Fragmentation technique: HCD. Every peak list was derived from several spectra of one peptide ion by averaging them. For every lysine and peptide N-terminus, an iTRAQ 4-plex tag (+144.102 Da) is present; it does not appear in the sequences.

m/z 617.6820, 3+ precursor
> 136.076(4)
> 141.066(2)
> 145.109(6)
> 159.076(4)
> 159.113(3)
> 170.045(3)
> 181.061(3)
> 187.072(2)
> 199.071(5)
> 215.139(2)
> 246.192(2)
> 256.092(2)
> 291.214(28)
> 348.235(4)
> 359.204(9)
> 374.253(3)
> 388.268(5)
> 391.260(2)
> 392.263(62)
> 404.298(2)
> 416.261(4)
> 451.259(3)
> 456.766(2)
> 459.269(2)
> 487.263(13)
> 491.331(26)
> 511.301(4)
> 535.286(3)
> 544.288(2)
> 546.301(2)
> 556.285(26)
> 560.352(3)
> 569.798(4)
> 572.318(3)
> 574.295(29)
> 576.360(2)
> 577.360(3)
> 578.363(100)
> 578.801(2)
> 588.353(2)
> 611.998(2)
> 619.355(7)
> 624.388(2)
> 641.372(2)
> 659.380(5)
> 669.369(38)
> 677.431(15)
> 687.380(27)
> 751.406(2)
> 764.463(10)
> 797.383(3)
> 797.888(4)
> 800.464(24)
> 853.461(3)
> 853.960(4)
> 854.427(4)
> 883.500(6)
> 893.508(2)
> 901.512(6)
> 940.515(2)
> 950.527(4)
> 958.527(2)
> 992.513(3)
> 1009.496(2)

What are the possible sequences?
VDQSILTGESVSVTK (99%)

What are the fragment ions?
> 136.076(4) ?
> 141.066(2) internal TG-H2O
> 145.109(6) intact tag
> 159.076(4) internal TG
> 159.113(3) ?
> 170.045(3) ?
> 181.061(3) ?
> 187.072(2) internal GE
> 199.071(5) ?
> 215.139(2) internal LT
> 246.192(2) ?
> 256.092(2) ?
> 291.214(28) y1
> 348.235(4) ?
> 359.204(9) b2
> 374.253(3) y2-H2O
> 388.268(5) ?
> 391.260(2) ?
> 392.263(62) y2
> 404.298(2) ?
> 416.261(4) ?
> 451.259(3) ?
> 456.766(2) ?
> 459.269(2) a3
> 487.263(13) b3
> 491.331(26) y3
> 511.301(4) ?
> 535.286(3) ?
> 544.288(2) ?
> 546.301(2) a4
> 556.285(26) b4-H2O
> 560.352(3) y4-H2O
> 569.798(4) ?
> 572.318(3) ?
> 574.295(29) b4
> 576.360(2) ?
> 577.360(3) ?
> 578.363(100) y4
> 578.801(2) ?
> 588.353(2) ?
> 611.998(2) ?
> 619.355(7) ?
> 624.388(2) ?
> 641.372(2) ?
> 659.380(5) a5
> 669.369(38) b5-H2O
> 677.431(15) y5
> 687.380(27) b5
> 751.406(2) ?
> 764.463(10) y6
> 797.383(3) ?
> 797.888(4) ?
> 800.464(24) b6
> 853.461(3) ?
> 853.960(4) ?
> 854.427(4) ?
> 883.500(6) b7-H2O
> 893.508(2) y7
> 901.512(6) b7
> 940.515(2) b8-H2O
> 950.527(4) y8
> 958.527(2) b8
> 992.513(3) ?
> 1009.496(2) ?

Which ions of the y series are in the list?
y1, y2, y3, y4, y5, y6, y7 and y8.

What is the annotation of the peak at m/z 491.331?
Assignment for m/z 491.331: y3, i.e. the last 3 residues (VTK), charge 1+.